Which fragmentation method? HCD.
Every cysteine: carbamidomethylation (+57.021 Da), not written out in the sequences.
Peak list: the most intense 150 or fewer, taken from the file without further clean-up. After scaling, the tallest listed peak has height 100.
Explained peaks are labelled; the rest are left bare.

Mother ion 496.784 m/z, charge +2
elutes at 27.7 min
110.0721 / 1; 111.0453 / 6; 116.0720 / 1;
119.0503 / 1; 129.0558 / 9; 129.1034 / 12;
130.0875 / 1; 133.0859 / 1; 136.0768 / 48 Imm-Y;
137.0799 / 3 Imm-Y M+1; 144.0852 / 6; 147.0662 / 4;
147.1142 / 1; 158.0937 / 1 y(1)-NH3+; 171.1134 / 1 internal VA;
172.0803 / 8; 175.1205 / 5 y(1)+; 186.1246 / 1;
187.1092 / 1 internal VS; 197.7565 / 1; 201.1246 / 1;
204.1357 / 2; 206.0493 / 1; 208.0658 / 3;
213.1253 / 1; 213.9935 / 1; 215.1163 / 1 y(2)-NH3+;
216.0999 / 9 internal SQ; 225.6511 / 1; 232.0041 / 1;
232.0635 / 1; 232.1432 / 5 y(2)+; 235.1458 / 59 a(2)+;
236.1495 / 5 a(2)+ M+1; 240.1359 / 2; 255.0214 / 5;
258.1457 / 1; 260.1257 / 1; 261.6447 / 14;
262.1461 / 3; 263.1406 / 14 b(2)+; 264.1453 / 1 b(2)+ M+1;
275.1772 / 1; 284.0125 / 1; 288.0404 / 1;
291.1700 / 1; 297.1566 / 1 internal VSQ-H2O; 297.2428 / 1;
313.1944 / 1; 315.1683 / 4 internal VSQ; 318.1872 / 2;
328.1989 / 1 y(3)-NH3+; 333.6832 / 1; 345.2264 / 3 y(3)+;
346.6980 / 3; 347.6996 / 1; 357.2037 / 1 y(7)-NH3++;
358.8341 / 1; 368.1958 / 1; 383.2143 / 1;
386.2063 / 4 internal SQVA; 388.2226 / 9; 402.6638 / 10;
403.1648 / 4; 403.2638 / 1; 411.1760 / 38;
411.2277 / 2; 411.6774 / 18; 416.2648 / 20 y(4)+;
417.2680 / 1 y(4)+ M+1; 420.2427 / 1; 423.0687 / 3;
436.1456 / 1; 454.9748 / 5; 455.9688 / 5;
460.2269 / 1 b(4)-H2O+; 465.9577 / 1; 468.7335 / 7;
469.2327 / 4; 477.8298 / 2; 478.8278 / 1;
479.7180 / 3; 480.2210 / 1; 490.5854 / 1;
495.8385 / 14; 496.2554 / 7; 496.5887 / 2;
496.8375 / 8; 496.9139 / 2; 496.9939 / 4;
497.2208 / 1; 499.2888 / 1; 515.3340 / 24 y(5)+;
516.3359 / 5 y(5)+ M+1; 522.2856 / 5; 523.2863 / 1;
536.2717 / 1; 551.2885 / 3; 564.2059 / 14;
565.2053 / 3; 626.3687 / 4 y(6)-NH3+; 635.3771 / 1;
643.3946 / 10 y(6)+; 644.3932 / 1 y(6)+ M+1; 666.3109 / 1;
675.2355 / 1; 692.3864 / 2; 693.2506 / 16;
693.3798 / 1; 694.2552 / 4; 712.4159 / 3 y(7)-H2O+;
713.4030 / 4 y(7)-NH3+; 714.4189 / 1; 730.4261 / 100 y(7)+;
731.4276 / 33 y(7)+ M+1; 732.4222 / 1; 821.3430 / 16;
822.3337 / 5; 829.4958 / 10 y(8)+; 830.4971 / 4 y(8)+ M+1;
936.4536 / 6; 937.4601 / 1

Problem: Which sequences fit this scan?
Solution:
- YVSQVAIGR, probability 99%

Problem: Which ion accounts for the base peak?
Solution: The annotation at m/z 730.4261 is y(7)+, which stands for the last 7 residues (SQVAIGR), charge 1+.

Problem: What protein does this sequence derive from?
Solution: UDP-glucose 4-epimerase (GALE, Q14376), residues 211 to 219.